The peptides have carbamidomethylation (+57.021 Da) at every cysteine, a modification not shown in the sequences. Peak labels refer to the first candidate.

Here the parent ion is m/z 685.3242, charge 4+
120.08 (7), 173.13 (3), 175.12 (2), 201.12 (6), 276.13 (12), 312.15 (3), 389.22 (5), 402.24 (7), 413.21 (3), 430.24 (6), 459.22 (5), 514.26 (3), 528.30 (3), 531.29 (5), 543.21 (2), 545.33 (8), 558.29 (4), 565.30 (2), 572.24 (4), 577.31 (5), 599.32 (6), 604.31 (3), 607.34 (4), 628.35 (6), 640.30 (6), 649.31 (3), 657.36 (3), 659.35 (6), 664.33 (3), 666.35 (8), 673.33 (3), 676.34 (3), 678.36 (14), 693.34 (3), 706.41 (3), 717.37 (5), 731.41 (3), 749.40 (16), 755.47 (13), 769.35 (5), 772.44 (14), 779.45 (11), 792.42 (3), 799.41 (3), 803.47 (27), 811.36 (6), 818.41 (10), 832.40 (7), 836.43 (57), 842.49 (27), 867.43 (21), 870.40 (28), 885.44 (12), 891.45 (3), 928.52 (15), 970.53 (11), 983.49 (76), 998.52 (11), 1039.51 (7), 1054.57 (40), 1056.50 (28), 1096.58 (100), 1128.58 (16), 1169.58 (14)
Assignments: 173.13 -> y3^2, 607.34 -> y5, 706.41 -> y6, 803.47 -> y7, 402.24 -> y7^2, 673.33 -> y13^2, 664.33 -> y13-H2O^2, 120.08 -> imm F
First choice: EAEQEAATFLSESPSGDGEPVDFVVK (60%)
Neutral mass: 2737.268 Da

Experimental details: The study covers Homo sapiens and Toxoplasma gondii RH. The study tests whether the transcription factors AP2XII-1 and AP2XI-2 repress merozoite genes in Toxoplasma tachyzoites. Human fibroblasts were infected with an RH strain in which both factors carry auxin-inducible degrons. The cells were treated with indole-3-acetic acid for 24, 32 or 48 h or mock-treated, and whole-proteome changes were measured in three biological replicates per condition. Proteolytic enzyme: trypsin. Measurements were performed with Q Exactive HF as the instrument.